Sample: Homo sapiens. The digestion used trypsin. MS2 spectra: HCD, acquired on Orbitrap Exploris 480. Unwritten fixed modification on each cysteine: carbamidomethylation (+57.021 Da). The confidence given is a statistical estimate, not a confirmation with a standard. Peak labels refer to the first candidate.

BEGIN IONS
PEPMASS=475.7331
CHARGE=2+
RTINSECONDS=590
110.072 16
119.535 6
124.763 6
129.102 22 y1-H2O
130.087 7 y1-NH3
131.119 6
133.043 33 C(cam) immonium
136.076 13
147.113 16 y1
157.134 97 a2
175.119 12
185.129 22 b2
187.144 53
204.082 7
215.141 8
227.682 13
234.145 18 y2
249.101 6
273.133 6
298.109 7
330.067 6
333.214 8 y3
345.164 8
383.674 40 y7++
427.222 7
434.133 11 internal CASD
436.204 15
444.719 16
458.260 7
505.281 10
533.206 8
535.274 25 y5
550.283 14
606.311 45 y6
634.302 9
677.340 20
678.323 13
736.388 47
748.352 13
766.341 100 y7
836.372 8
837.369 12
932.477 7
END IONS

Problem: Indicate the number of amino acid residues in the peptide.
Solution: A total of 9 residues.

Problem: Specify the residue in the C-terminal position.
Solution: It is lysine (K).

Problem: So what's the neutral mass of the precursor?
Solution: 949.452 Da, obtained as 2 × (m/z − 1.00728).

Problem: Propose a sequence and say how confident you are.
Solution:
  ALCASDVSK (0.99)